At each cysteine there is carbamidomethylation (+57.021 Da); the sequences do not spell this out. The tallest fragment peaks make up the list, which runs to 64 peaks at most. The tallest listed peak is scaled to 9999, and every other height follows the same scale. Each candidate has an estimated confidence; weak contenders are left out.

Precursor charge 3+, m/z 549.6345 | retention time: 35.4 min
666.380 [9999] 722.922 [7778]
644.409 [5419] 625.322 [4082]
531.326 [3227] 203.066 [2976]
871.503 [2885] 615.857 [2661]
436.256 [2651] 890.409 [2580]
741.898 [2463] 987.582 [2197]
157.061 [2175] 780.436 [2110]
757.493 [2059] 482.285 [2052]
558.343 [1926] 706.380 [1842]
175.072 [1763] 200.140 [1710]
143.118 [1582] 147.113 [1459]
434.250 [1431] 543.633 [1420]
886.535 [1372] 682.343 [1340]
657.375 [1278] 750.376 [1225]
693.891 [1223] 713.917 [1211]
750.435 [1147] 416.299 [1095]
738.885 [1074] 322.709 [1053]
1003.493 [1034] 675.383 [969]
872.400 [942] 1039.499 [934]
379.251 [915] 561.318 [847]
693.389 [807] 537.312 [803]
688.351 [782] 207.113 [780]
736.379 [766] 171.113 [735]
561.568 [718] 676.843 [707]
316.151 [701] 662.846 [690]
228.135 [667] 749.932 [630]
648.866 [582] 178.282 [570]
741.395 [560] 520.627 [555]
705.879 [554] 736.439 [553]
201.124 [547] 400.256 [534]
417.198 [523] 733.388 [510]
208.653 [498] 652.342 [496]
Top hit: SDLTDKTEILDRLK, confident
PTMs: none
Calculated monoisotopic mass: 1645.8887 Da
Mass error: -4.2 ppm
Share of listed intensity explained: 63%
Bond coverage: 12 of 13
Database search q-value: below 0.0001
Protein: Protein fantom (RPGRIP1L, Q68CZ1)
Species: Homo sapiens
Observed mass: 1645.882 Da
Residues the ladder does not order: R12-L13
Fragment ions:
- 666.380: y_11++
- 722.922: y_12++
- 644.409: y_5
- 531.326: y_4
- 203.066: b_2
- 615.857: y_10++
- 890.409: b_8
- 741.898: b_13-H2O++
- 987.582: y_8
- 780.436: y_13++
- 757.493: y_6
- 482.285: y_12+++
- 558.343: y_9++
- 175.072: a_2
- 200.140: y_3-NH3++
- 147.113: y_1
- 543.633: precursor-H2O+++
- 886.535: y_7
- 657.375: y_11-H2O++
- 713.917: y_12-H2O++
- 416.299: y_3
- 322.709: y_5++
- 1003.493: b_9
- 872.400: b_8-H2O
- 379.251: y_6++
- 316.151: b_3
- 520.627: y_13+++
- 417.198: b_4
- 208.653: y_3++

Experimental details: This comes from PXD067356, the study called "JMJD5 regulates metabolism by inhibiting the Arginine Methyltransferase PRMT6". Organisms in this study: Homo sapiens and Mus musculus. Sample details: genotype: JMJD5 wild type. Proteins were subjected to digestion with trypsin. Fragmentation by HCD; spectra measured on Orbitrap Fusion Lumos.